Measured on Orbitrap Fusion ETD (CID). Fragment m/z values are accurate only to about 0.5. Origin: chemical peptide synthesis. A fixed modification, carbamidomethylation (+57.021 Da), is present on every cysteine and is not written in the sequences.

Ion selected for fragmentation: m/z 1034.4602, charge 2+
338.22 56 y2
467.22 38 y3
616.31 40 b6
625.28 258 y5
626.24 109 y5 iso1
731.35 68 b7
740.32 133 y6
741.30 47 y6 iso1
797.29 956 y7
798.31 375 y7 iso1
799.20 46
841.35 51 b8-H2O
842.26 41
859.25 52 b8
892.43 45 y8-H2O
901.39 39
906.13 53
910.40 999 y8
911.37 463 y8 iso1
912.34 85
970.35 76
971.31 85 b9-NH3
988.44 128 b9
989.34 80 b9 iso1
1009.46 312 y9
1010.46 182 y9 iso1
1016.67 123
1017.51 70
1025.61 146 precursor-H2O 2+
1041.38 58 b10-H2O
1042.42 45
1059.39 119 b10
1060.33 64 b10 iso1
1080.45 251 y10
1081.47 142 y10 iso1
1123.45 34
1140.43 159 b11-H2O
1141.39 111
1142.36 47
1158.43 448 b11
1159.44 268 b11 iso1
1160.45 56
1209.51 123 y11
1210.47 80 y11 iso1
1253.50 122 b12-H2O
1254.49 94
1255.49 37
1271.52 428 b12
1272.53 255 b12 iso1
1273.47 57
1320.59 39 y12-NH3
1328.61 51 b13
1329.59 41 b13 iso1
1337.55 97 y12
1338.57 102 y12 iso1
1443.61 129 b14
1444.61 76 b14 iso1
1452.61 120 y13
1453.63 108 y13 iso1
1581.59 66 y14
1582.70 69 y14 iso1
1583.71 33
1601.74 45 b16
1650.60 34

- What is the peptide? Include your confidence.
  AGETQEDQEAVLGDGTEYR [almost certain, 99%]

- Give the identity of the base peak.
  The ion y8 gives the peak at m/z 910.40; it corresponds to the last 8 residues (LGDGTEYR), charge 1+.